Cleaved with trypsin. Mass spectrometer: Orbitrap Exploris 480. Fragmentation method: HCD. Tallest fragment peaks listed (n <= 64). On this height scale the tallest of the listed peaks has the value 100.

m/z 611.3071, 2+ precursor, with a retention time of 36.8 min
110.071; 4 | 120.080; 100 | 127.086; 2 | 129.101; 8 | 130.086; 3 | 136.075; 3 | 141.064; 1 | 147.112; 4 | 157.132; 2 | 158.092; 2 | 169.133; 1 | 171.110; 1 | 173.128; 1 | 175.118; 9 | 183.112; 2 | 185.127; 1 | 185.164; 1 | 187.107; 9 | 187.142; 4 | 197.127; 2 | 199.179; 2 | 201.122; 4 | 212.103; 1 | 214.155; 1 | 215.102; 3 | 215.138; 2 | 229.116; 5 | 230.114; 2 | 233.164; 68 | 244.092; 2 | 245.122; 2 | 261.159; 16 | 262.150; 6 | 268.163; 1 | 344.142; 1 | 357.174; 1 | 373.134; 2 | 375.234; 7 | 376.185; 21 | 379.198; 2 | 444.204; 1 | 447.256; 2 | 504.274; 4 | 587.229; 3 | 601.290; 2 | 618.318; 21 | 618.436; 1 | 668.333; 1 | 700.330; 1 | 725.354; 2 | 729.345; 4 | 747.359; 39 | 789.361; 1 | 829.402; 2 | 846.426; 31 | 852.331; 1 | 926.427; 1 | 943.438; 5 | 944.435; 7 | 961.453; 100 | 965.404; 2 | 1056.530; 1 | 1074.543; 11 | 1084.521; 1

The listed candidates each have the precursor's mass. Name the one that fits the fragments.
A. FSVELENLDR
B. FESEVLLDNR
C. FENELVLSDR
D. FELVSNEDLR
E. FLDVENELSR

Answer: E

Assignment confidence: 99%
Fragment ions: 120.080 = imm(F) | 158.092 = y(1)-NH3 | 173.128 = internal-LS-CO | 175.118 = y(1) | 183.112 = internal-LS-H2O | 187.107 = internal-DV-CO | 201.122 = internal-LS | 215.102 = internal-DV | 229.116 = internal-LD | 233.164 = a(2) | 244.092 = internal-EN | 245.122 = y(2)-NH3 | 261.159 = b(2) | 262.150 = y(2) | 344.142 = internal-DVE | 357.174 = internal-NEL | 373.134 = internal-ENE | 375.234 = y(3) | 376.185 = b(3) | 444.204 = internal-NELS | 504.274 = y(4) | 601.290 = y(5)-NH3 | 618.318 = y(5) | 700.330 = b(6)-H2O | 729.345 = y(6)-H2O | 747.359 = y(6) | 829.402 = y(7)-NH3 | 846.426 = y(7) | 943.438 = b(8)-NH3 | 944.435 = y(8)-NH3 | 961.453 = y(8) | 1056.530 = y(9)-H2O | 1074.543 = y(9)